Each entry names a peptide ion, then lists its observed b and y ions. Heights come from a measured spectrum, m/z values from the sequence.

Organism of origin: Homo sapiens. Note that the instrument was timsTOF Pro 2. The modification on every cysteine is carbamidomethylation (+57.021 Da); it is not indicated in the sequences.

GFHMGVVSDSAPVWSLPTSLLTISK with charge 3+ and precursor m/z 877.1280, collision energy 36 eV
> 779.361 (10000) b15++
> 480.292 (9062) y9++
> 815.387 (8594) b8
> 735.845 (8203) b14++
> 544.745 (8047) b11++
> 629.286 (7578) b6
> 761.477 (7344) y7
> 642.806 (7188) b13++
> 593.271 (7031) b12++
> 1159.693 (6016) y11
> 959.577 (5859) y9
> 1072.661 (5391) y10
> 1088.483 (5000) b11
> 530.218 (4766) b5
> 1017.446 (4688) b10
> 1284.604 (4609) b13
> 1345.773 (4375) y12
> 728.355 (4297) b7
> 862.524 (4062) y8
> 1198.620 (3984) b23++
> 771.451 (2031) y14++

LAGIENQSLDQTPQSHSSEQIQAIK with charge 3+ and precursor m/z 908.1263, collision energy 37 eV
> 1184.572 (10000) y21++
> 841.429 (9106) y15++
> 829.478 (6694) y7
> 903.935 (6562) b17++
> 726.876 (6162) y13++
> 898.942 (5757) y16++
> 1076.001 (5757) b20++
> 1120.051 (5312) y20++
> 355.234 (5181) b4
> 955.484 (5044) y17++
> 726.378 (5000) b7
> 1452.744 (4597) y13
> 1063.030 (4106) y19++
> 1003.542 (3840) y9
> 1270.627 (3750) b12
> 598.320 (3706) b6
> 484.277 (2769) b5
> 926.494 (2590) b9
> 813.410 (2142) b8
> 999.000 (2142) y18++
> 1140.601 (1517) y10

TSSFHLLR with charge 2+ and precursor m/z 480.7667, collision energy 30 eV
> 401.287 (10000) y3
> 685.414 (6138) y5
> 859.478 (5884) y7
> 772.446 (5762) y6
> 560.246 (4873) b5
> 538.346 (4177) y4

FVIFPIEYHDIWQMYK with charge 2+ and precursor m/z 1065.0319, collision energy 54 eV
> 360.228 (10000) b3
> 507.297 (4009) b4
> 441.217 (3926) y3
> 1009.539 (3884) b8
> 983.466 (3677) y7
> 1283.588 (3555) y9
> 247.144 (3264) b2
> 1120.524 (2852) y8
> 755.354 (2603) y5
> 868.439 (2107) y6
> 1622.767 (2067) y12
> 1412.630 (1570) y10

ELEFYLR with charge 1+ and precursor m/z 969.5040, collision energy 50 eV
> 840.461 (10000) y6
> 598.335 (5469) y4
> 519.245 (5195) b4
> 727.377 (4419) y5
> 682.308 (4199) b5

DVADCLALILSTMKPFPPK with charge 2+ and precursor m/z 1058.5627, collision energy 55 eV
> 401.167 (10000) b4
> 341.218 (8359) y3
> 674.281 (7358) b6
> 844.475 (7212) y7
> 585.340 (6641) y5
> 745.319 (6641) b7
> 286.140 (6284) b3
> 488.287 (6143) y4
> 858.403 (5571) b8
> 713.434 (5430) y6
> 1258.723 (5288) y11
> 945.523 (4929) y8
> 1032.555 (4785) y9
> 1371.807 (4358) y12
> 1145.639 (1714) y10

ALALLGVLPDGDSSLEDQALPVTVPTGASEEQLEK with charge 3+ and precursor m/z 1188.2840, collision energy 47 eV
> 990.474 (10000) y9
> 369.250 (9600) b4
> 1406.672 (7534) y27++
> 539.355 (7266) b6
> 1091.521 (7266) y10
> 1188.574 (5933) y11
> 792.909 (5801) y15++
> 751.508 (5269) b8
> 638.424 (5132) b7
> 1309.700 (2734) b14

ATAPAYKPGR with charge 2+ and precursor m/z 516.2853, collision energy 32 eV
> 620.352 (10000) y5
> 788.441 (9922) y7
> 329.193 (9844) y3
> 691.389 (8345) y6
> 575.282 (8032) b6
> 960.526 (5669) y9
> 859.478 (5195) y8

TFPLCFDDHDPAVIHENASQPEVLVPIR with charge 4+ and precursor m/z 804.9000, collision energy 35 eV
> 597.408 (10000) y5
> 696.477 (9116) y6
> 758.332 (7593) b13++
> 484.324 (7129) y4
> 1148.010 (6201) b20++
> 794.926 (5781) y14++
> 947.925 (5781) b16++
> 922.572 (5190) y8
> 825.519 (4810) y7
> 985.047 (4641) y18++
> 385.256 (4473) y3
> 1379.666 (4346) y24++
> 1042.560 (4219) y19++
> 1083.981 (4177) b19++
> 461.790 (3882) y8++
> 1137.663 (3250) y10
> 1050.631 (3164) y9
> 901.002 (3037) y16++
> 881.386 (2152) b7
> 996.413 (1561) b8

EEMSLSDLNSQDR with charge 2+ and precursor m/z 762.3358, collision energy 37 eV
> 619.279 (10000) y5
> 477.165 (8594) b4
> 590.249 (8076) b5
> 677.281 (7036) b6
> 934.422 (5928) y8
> 732.363 (4741) y6
> 505.237 (4443) y4
> 847.390 (2666) y7

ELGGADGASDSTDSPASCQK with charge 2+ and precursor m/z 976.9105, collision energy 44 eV
> 993.431 (10000) y9
> 275.171 (8726) y2
> 777.356 (7583) y7
> 690.324 (6978) y6
> 1061.438 (6177) b12
> 671.299 (4631) b8
> 1353.559 (4563) y13
> 1525.607 (4563) y15
> 892.383 (4229) y8
> 1080.463 (4160) y10
> 960.391 (4026) b11
> 1282.522 (3960) y12
> 435.202 (3691) y3
> 522.234 (3691) y4
> 873.358 (3691) b10
> 1195.490 (1879) y11

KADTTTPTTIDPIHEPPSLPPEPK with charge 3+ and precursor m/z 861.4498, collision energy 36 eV
> 833.446 (10000) y15++
> 719.390 (8750) y13++
> 1090.578 (7222) y10
> 618.309 (6943) b6
> 983.020 (6943) y18++
> 961.535 (5835) y9
> 864.483 (5693) y8
> 373.208 (5415) y3
> 517.262 (5415) b5
> 1057.044 (5210) b20++
> 1170.092 (5068) b22++
> 567.314 (4653) y5
> 917.457 (2084) b9
> 1242.621 (625) b12